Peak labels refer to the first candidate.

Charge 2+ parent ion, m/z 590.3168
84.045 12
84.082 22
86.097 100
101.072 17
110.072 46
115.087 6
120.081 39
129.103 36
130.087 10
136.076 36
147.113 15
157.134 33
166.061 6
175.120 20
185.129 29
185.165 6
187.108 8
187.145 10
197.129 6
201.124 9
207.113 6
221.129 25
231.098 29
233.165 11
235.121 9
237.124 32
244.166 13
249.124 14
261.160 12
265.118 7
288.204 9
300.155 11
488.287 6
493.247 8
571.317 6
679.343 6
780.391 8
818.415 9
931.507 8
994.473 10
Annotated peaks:
175.12  y1 +R
818.42  y6
931.51  y7 +L
249.12  b2 +TF
221.13  a2
233.17  internal FL-CO
261.16  internal FL
84.05  imm. E-H2O
86.10  imm. L/I
110.07  imm. H
120.08  imm. F
136.08  imm. Y
Assignment: TFLLEYHTR
Confidence: 60%
Lower-ranked matches: TFLVGNMEIR [10%]
Observed mass: 1178.619 Da

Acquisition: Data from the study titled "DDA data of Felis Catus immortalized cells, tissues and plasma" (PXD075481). Species of origin: Felis catus. Conditions of this sample: material: brain tissue; health: healthy. Protease: trypsin. Fragmentation by HCD; spectra measured on Q Exactive HF.